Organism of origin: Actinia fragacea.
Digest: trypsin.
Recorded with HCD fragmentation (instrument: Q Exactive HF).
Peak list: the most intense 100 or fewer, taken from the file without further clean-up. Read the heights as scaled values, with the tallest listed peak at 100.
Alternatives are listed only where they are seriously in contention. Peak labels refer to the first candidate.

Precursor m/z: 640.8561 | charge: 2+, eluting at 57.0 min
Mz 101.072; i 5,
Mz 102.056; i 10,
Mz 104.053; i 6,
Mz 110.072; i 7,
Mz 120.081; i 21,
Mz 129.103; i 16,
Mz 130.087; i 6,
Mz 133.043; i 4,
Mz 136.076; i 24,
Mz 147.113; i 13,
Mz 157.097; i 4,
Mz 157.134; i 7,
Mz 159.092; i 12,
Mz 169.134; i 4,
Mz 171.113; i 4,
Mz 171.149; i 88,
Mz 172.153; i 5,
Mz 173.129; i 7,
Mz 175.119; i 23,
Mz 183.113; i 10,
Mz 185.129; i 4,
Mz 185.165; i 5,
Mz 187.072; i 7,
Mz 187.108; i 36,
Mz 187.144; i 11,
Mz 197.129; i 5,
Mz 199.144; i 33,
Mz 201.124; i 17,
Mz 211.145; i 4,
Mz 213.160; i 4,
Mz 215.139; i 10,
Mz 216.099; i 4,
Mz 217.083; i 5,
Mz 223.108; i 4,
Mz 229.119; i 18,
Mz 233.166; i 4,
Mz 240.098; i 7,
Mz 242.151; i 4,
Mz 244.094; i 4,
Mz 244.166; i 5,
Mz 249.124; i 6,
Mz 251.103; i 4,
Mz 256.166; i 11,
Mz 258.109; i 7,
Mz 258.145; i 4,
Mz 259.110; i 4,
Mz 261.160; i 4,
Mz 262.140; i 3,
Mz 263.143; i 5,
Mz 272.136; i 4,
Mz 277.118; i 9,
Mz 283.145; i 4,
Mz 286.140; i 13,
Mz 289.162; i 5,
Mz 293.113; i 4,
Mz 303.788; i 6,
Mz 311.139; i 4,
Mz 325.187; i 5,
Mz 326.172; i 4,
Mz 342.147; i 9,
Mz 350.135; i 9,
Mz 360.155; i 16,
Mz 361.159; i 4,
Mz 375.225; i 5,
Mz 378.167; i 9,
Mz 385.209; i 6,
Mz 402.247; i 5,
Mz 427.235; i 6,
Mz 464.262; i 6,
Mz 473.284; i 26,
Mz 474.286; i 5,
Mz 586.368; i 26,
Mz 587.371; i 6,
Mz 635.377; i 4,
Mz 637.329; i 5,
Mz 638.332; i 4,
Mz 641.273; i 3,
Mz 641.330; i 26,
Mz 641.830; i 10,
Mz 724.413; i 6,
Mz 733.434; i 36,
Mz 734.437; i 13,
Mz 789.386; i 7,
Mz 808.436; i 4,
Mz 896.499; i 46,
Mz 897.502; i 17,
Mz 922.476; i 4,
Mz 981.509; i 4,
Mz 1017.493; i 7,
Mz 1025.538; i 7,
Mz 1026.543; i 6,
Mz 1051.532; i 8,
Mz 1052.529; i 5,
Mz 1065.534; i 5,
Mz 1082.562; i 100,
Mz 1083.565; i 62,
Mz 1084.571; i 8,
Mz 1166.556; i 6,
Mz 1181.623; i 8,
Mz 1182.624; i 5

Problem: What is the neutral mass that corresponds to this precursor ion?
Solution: Neutral mass = 2 × (m/z − 1.00728) = 1279.698 Da.

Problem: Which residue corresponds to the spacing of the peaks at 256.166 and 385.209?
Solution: Subtraction gives 129.043, which matches the residue mass of glutamate (E) (129.043).

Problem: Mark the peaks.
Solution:
- y1 +R, 175.119
- y2 +N, 289.162
- y3 +L, 402.247
- y4 +A, 473.284
- y5 +I, 586.368
- y6 +F, 733.434
- y7 +Y, 896.499
- y8 +E, 1025.538
- y9 +G, 1082.562
- y10 +V, 1181.623
- b2 +VV, 199.144
- b3 +G, 256.166
- b4 +E, 385.209
- y2-NH3, 272.136
- y9-NH3, 1065.534
- a2, 171.149
- internal VG-CO, 129.103
- internal VG, 157.097
- internal IA-CO, 157.134
- internal IA, 185.129
- internal GE, 187.072
- internal FI-CO, 233.166
- internal FI, 261.160
- internal YF-CO, 283.145
- internal VGE, 286.140
- internal EY, 293.113
- internal YF, 311.139
- internal GEY, 350.135
- immonium E, 102.056
- immonium F, 120.081
- immonium Y, 136.076
- a2+i, 172.153
- y4+i, 474.286
- y5+i, 587.371
- y6+i, 734.437
- y7+i, 897.502
- y8+i, 1026.543
- y9+i, 1083.565
- y9+2i, 1084.571
- y10+i, 1182.624

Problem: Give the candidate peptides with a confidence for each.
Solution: VVGEYFIALNR
Match confidence: 99%